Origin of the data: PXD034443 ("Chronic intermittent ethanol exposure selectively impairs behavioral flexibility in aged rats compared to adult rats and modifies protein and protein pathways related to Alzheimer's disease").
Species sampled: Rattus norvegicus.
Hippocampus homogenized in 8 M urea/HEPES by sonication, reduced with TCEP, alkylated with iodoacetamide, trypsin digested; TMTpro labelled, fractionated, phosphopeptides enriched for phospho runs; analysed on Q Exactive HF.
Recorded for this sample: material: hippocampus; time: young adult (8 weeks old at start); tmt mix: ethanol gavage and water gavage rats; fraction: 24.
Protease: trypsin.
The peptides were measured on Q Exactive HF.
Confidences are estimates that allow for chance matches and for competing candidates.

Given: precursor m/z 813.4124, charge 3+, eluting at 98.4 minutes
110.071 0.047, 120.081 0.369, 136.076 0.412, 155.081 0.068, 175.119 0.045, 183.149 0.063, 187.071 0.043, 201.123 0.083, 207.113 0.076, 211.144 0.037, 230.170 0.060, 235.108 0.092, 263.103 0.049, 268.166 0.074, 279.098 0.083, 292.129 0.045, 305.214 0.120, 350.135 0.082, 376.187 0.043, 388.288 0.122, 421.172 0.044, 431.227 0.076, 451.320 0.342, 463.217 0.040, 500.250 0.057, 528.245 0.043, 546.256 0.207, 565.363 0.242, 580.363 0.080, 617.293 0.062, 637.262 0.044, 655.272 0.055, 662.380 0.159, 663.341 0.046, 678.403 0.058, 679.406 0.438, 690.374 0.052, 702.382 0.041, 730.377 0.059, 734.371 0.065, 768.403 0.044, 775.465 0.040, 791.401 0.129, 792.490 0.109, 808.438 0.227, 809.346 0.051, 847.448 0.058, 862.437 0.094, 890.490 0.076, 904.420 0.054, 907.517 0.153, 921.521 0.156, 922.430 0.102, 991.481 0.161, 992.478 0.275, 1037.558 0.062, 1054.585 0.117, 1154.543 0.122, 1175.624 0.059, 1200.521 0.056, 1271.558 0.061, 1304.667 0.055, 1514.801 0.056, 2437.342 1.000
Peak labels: y1 = 451.32; y2 = 565.36; y3 = 679.41; y4 = 792.49; y5 = 907.52; y6 = 1054.59; b2 = 235.11; b3 = 292.13; b4 = 421.17; b6 = 655.27; b8 = 809.35; b9 = 922.43; b11 = 1200.52; b12 = 1271.56; y3-NH3 = 662.38; y4-NH3 = 775.47; y5-NH3 = 890.49; y6-NH3 = 1037.56; b6-H2O = 637.26; b9-H2O = 904.42; a2 = 207.11; int(PG) = 155.08; int(GE) = 187.07; int(FD) = 263.10; int(PGI) = 268.17; int(YD) = 279.10; int(YDA) = 350.14; int(LFD) = 376.19; int(PGIY) = 431.23; int(IYDA) = 463.22; int(PGIYD) = 546.26; int(PGIYDA) = 617.29; imm. F = 120.08; imm. Y = 136.08; whole tag = 305.21
Match: YAGESFPGIYDALFDINNK[+304.2071] [99%]
Formula: C107[13C]7H165N23[15N]2O34
Calculated mass: 2437.2126 Da
Precursor error: +1.1 ppm
Intensity explained: 55%
Bonds covered: 14 of 18
Protein: Glutamate carboxypeptidase 2 (Folh1, P70627)
Location: 702-720
Neutral mass: 2437.215 Da